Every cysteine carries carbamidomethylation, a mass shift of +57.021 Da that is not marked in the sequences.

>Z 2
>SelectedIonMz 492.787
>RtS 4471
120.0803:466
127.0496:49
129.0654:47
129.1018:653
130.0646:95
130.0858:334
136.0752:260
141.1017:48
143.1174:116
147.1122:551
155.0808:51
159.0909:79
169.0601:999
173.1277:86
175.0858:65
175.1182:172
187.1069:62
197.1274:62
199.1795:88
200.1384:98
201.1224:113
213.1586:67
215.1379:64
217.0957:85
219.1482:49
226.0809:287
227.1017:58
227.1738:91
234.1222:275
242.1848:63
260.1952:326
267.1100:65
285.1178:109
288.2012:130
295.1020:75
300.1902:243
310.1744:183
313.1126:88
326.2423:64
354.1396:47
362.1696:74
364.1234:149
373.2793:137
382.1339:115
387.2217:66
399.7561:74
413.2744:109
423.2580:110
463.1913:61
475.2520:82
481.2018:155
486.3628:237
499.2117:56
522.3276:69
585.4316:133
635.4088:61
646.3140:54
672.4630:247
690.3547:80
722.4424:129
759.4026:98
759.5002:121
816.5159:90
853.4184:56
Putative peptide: AD(-h2o)GSSVLIIK [90%]
Intensity explained: 60%
Bonds covered: 8 of 9
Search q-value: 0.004
Measured neutral mass: 983.559 Da
Annotated peaks:
  129.1018 y_1-H2O
  130.0858 y_1-NH3
  147.1122 y_1
  169.0601 b_2
  187.1069 int. SV
  199.1795 int. LI-CO
  213.1586 int. VL
  226.0809 b_3
  227.1738 int. LI
  242.1848 y_2-H2O
  260.1952 y_2
  285.1178 a_4
  295.1020 b_4-H2O
  300.1902 int. SVL
  313.1126 b_4
  326.2423 int. VLI
  373.2793 y_3
  382.1339 b_5-H2O
  387.2217 int. SSVL
  399.7561 y_8-H2O^2
  413.2744 int. SVLI
  481.2018 b_6-H2O
  486.3628 y_4
  499.2117 b_6
  585.4316 y_5
  672.4630 y_6
  759.5002 y_7
  816.5159 y_8

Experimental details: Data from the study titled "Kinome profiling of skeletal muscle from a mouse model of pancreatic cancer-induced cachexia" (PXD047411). The sample under study is from Mus musculus. enzyme=trypsin. Fragmentation by HCD; spectra measured on Q Exactive HF.